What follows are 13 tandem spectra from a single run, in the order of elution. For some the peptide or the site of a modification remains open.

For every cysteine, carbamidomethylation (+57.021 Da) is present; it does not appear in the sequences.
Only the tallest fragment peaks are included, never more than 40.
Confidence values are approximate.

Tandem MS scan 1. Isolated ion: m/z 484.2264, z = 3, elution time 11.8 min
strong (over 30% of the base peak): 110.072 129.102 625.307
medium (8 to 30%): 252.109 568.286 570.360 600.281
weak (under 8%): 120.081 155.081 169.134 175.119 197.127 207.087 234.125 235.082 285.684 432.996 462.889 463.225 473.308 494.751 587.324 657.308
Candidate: HNFGM[Oxidation]ARPEGYR
Match confidence: 90%
Peak assignments: y1 = 175.119, y10++ = 600.281, y11++ = 657.308, b2 = 252.109, y10-CH4SO++ = 568.286, y11-CH4SO++ = 625.307, b2-NH3 = 235.082, Imm-H = 110.072, Imm-F = 120.081

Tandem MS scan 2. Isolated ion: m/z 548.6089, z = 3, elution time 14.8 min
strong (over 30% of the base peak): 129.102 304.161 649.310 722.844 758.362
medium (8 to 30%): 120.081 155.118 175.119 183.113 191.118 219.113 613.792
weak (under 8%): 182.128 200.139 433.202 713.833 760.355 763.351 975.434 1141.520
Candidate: KAFASFSQTSREER
Match confidence: 99%
Peak assignments: y1 = 175.119, y2 = 304.161, y3 = 433.202, y10++ = 613.792, y11++ = 649.310, y12++ = 722.844, y13++ = 758.362, b2 = 200.139, y6-NH3 = 760.355, y12-H2O++ = 713.833, b2-H2O = 182.128, b2-NH3 = 183.113, int(AF-CO) = 191.118, int(AF) = 219.113, Imm-F = 120.081

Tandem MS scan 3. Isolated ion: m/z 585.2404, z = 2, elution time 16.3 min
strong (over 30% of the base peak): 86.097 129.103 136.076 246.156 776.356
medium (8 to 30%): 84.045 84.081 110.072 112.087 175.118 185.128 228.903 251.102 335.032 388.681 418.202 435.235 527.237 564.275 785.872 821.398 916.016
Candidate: YDDPDEPYR
Match confidence: 99%
Peak assignments: y1 = 175.118, y3 = 435.235, y4 = 564.275, y6 = 776.356, y6++ = 388.681, y3-NH3 = 418.202, a2 = 251.102, Imm-E-H2O = 84.045, Imm-R-NH3 = 112.087, Imm-Y = 136.076

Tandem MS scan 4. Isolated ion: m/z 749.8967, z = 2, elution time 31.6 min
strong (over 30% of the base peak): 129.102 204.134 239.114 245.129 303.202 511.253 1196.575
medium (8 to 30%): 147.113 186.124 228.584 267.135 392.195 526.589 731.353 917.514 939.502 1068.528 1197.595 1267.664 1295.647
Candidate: [Gln->pyro-Glu]-QAISSVRDVEQVGK
Match confidence: 90%
Peak assignments: y1 = 147.113, y2 = 204.134, y3 = 303.202, b9 = 939.502, b10 = 1068.528, b11 = 1196.575, b12 = 1295.647, y1-H2O = 129.102, y2-H2O = 186.124, a12 = 1267.664

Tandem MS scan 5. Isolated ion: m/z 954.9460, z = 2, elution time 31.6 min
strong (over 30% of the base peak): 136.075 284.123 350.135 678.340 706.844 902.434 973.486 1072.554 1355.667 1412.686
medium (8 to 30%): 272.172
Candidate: GEYFGPGEVASTHAYAPR
Match confidence: 90%
Peak assignments: y2 = 272.172, y9 = 973.486, y10 = 1072.554, y13 = 1355.667, y13++ = 678.340, y14 = 1412.686, y14++ = 706.844, b3 = 350.135, int(PGE) = 284.123, Imm-Y = 136.075

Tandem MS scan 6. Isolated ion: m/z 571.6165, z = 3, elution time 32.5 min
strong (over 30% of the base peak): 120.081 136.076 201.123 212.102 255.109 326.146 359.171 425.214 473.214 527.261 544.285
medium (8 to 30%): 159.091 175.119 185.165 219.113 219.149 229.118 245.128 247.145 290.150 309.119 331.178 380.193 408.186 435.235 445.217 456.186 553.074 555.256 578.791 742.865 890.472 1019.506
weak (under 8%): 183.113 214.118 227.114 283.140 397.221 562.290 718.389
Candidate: DLAAWHETASANASLR
Match confidence: 90%
Peak assignments: y1 = 175.119, y7 = 718.389, y9 = 890.472, y10 = 1019.506, y11++ = 578.791, y14++ = 742.865, b2 = 229.118, a2 = 201.123, Imm-W = 159.091

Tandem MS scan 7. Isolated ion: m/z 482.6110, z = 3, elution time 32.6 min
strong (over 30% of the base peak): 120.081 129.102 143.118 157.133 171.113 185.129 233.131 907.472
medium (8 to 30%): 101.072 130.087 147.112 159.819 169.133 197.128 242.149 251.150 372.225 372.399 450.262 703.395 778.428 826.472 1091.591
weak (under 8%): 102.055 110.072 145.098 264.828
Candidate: AVAIAIEDIKTSSK
Match confidence: 90%
Peak assignments: y1 = 147.112, y7 = 778.428, y8 = 907.472, y10 = 1091.591, b2 = 171.113, b3 = 242.149, y1-H2O = 129.102, y1-NH3 = 130.087, a2 = 143.118, Imm-E = 102.055

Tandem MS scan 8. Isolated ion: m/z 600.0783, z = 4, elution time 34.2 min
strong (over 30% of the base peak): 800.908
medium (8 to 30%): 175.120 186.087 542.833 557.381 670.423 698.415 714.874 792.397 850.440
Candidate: ASKALAGVVGDNDDQTAGIAIVRR
Match confidence: 60%
Other candidates: anything else [40%]
Peak assignments: y1 = 175.120, y10++ = 542.833, y13++ = 714.874, y15++ = 800.908, y16++ = 850.440, b8 = 698.415, y15-NH3++ = 792.397, a8 = 670.423

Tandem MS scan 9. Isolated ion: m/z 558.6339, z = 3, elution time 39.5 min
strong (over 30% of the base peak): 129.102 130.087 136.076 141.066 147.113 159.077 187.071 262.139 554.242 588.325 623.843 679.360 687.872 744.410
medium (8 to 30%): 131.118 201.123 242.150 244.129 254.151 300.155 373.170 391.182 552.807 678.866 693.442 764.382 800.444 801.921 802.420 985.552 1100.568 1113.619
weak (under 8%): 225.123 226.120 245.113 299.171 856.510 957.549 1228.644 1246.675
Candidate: ADLQAALRAPIYEDK
Match confidence: 99%
Peak assignments: y1 = 147.113, y2 = 262.139, y3 = 391.182, y4 = 554.242, y6 = 764.382, y9++ = 552.807, y10++ = 588.325, y11 = 1246.675, y11++ = 623.843, y12++ = 687.872, y13++ = 744.410, y14++ = 801.921, b2 = 187.071, b3 = 300.155, y1-H2O = 129.102, y1-NH3 = 130.087, y2-H2O = 244.129, y2-NH3 = 245.113, y3-H2O = 373.170, y12-H2O++ = 678.866, y12-NH3++ = 679.360, a2 = 159.077, int(LQ) = 242.150, Imm-Y = 136.076, y14++ M+1 = 802.420

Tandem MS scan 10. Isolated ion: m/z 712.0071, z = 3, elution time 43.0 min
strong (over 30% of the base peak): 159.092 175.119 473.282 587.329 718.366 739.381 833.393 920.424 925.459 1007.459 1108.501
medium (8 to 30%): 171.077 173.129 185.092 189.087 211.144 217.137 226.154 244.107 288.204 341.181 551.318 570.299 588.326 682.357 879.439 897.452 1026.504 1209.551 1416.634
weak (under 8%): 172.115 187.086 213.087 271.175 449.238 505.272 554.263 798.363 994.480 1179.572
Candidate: KPDPLMGWTTSSDMNGQIR
Match confidence: 99%
Peak assignments: y1 = 175.119, y2 = 288.204, y4 = 473.282, y5 = 587.329, y6 = 718.366, y7 = 833.393, y8 = 920.424, y9 = 1007.459, y10 = 1108.501, y11 = 1209.551, b2 = 226.154, b3 = 341.181, b5 = 551.318, b6 = 682.357, b7 = 739.381, b8 = 925.459, b9 = 1026.504, b13 = 1416.634, y2-NH3 = 271.175, y5-NH3 = 570.299, int(TS-H2O) = 171.077, int(PD-CO) = 185.092, int(TS) = 189.087, int(PL) = 211.144, int(PD) = 213.087, int(GW) = 244.107, int(PDPLM) = 554.263, Imm-W = 159.092

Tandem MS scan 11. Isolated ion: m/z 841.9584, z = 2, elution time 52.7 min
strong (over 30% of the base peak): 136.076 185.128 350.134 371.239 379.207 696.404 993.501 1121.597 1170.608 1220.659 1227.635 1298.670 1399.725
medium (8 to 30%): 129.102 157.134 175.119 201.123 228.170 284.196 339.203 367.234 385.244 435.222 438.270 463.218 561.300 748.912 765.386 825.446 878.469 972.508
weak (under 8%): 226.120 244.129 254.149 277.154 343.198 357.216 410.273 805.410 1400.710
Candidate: ALVTAGPTFEPIDPVR
Match confidence: 99%
Peak assignments: y1 = 175.119, y3 = 371.239, y6 = 696.404, y7 = 825.446, y8 = 972.508, y10 = 1170.608, y11 = 1227.635, y12 = 1298.670, y13 = 1399.725, b2 = 185.128, b3 = 284.196, b4 = 385.244, b4-H2O = 367.234, b5-H2O = 438.270, a2 = 157.134, int(VT) = 201.123, int(AGP) = 226.120

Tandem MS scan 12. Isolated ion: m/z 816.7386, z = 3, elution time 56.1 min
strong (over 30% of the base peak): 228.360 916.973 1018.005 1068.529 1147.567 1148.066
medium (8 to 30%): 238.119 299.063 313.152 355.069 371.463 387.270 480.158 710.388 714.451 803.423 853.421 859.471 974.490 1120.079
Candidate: GPGTTSDDLGETGRFQDLVDIVR
Match confidence: 90%
Peak assignments: y3 = 387.270, y6 = 714.451, y15++ = 859.471, y16++ = 916.973, y17++ = 974.490, y18++ = 1018.005, y19++ = 1068.529, y21++ = 1147.567, b4 = 313.152

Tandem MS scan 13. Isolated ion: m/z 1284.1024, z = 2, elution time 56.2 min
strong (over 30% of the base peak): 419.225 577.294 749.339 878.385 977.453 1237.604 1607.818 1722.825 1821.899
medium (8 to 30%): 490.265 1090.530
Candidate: LADCAGSAVDGAELFIVEGDSAGGSAK
Match confidence: 90%
Peak assignments: y5 = 419.225, y6 = 490.265, y7 = 577.294, y9 = 749.339, y10 = 878.385, y11 = 977.453, y12 = 1090.530, y13 = 1237.604, y17 = 1607.818, y18 = 1722.825, y19 = 1821.899

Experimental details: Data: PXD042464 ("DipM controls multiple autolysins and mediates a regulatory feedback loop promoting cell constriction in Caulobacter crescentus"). The specimen is from Caulobacter vibrioides. The study maps protein interaction partners of the cell-division regulator DipM and its autolysin targets in Caulobacter crescentus by crosslinking co-immunoprecipitation and mass spectrometry. These runs belong to the SdpA-FLAG bait experiment, in which the FLAG-tagged lytic transglycosylase SdpA is compared with an untagged SdpA control strain. Formaldehyde-crosslinked cells grown in M2G with xylose were lysed (French press, Triton X-100), anti-FLAG magnetic bead pull-down, on-bead trypsin digestion, C18 cleanup, LC-MS/MS on Q Exactive Plus. Peptides were produced with trypsin as the protease. Note that the data were acquired on Q Exactive Plus with HCD fragmentation.